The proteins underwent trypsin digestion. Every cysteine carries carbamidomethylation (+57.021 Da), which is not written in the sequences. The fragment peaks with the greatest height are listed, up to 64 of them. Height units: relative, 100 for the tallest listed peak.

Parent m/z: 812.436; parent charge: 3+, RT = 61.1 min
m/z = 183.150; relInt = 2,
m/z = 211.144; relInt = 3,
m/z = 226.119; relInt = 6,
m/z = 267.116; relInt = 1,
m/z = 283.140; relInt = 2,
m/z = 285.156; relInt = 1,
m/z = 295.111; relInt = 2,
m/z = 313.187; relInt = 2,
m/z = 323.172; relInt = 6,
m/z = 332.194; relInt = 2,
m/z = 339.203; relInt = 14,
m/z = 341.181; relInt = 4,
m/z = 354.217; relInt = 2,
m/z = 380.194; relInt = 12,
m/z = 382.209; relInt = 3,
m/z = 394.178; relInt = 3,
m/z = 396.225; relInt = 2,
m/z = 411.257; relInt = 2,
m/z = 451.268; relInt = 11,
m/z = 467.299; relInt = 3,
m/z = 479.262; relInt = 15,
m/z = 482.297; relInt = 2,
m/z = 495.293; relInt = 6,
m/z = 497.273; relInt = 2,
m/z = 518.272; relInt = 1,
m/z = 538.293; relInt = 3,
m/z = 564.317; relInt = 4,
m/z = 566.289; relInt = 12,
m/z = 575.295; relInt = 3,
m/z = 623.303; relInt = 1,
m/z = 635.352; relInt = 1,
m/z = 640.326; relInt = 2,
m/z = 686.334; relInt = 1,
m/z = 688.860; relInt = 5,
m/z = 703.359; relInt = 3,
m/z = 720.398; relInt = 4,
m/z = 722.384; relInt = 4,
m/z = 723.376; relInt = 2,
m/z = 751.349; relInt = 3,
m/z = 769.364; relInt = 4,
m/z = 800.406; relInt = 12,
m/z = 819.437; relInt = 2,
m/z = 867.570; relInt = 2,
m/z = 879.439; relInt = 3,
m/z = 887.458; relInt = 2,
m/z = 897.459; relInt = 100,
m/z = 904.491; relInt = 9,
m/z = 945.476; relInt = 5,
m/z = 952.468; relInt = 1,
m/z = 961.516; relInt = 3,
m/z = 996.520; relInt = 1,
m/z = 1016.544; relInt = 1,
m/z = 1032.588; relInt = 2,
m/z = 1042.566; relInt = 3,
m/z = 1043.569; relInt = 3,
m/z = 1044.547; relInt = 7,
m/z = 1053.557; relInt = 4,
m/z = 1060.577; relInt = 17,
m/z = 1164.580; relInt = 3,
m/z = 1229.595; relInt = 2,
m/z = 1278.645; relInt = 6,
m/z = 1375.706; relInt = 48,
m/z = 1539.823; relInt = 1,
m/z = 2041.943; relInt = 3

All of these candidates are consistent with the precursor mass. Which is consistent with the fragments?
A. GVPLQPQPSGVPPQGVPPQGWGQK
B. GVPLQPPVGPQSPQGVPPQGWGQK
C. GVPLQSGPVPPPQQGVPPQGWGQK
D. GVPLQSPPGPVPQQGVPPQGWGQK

A = GVPLQPQPSGVPPQGVPPQGWGQK. The matched b and y ions number 15 for A, 10 for B, 9 for C and 9 for D.

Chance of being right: 0.99
Peak identities:
- 897.46: y8
- 1375.71: y13
- 1060.58: b11
- 479.26: internal PPQGV
- 339.20: internal PLQ
- 380.19: internal PPQG
- 800.41: y7
- 904.49: b9
- 323.17: internal PQP
- 226.12: internal QP
- 1278.65: y12
- 495.29: b5
- 564.32: internal PLQPQ
- 720.40: b7
- 341.18: internal PSGV
- 1053.56: y10
- 961.52: b10
- 1043.57: b11-NH3
- 575.30: y5
- 467.30: a5
- 1042.57: b11-H2O
- 703.36: y6
- 211.14: internal PL
- 1164.58: y11-NH3
- 382.21: internal PQGV
- 283.14: internal PQG
- 183.15: internal PL-CO
- 332.19: y3
- 1032.59: a11
- 887.46: b9-NH3
- 518.27: y4
- 686.33: y6-NH3
- 996.52: y9
- 285.16: internal QGV